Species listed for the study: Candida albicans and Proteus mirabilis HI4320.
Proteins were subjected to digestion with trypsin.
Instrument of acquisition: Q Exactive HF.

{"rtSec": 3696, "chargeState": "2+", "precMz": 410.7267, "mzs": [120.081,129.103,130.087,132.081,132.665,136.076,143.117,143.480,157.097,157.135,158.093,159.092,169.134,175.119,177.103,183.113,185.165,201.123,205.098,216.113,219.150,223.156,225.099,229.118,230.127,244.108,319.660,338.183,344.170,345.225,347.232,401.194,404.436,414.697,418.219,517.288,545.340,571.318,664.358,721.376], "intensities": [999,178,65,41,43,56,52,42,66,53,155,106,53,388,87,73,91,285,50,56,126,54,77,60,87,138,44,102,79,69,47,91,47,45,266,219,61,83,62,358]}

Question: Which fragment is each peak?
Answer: {"120.081": "Imm-F", "129.103": "a2", "157.097": "b2", "158.093": "y1-NH3", "159.092": "Imm-W", "175.119": "y1", "177.103": "internal GF-CO", "205.098": "internal GF", "216.113": "internal GW-CO", "244.108": "internal GW", "344.170": "y2-NH3", "401.194": "y3-NH3", "418.219": "y3", "517.288": "y4", "664.358": "y5", "721.376": "y6"}

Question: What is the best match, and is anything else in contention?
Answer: VGFVGWR
Estimated confidence: firm, 99%

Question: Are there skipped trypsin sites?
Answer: It has none.

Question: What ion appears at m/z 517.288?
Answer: The m/z 517.288 peak is y4, meaning the last 4 residues (VGWR), charge 1+.

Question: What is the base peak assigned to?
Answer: Peak at m/z 120.081, assigned Imm-F: the immonium ion of phenylalanine.

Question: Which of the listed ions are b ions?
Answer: b2.